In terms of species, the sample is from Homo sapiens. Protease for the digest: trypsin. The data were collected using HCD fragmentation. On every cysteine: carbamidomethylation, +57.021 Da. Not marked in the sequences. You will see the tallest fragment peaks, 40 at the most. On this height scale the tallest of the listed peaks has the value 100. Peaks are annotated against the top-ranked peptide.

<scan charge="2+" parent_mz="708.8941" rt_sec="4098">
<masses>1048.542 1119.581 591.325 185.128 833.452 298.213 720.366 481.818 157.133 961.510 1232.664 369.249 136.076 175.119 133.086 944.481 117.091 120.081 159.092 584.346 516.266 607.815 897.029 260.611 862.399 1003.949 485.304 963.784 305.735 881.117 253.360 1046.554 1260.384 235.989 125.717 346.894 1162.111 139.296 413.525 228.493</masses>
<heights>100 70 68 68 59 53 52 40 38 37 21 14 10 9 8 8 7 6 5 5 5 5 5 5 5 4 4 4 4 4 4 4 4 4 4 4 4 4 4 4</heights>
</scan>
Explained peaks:
175.119 → y(1)+ +R
591.325 → y(5)+
720.366 → y(6)+ +E
833.452 → y(7)+ +L
961.510 → y(8)+ +Q
1048.542 → y(9)+ +S
1119.581 → y(10)+ +A
1232.664 → y(11)+ +L
185.128 → b(2)+ +AL
298.213 → b(3)+ +L
369.249 → b(4)+ +A
584.346 → b(6)+ +SQ
944.481 → y(8)-NH3+
516.266 → y(9)-NH3++
157.133 → a(2)+
120.081 → imm. F
Best candidate: ALLASQLEPTFAR
Posterior probability: 99%
Modified residues: none
Formula: C64H105N17O19
Calculated monoisotopic mass: 1415.7773 Da
Error: -2.6 ppm
Cleavages seen: 8 of 12
Source protein: Aminopeptidase Q (LVRN, Q6Q4G3)
Taxon: Homo sapiens
Precursor neutral mass: 1415.774 Da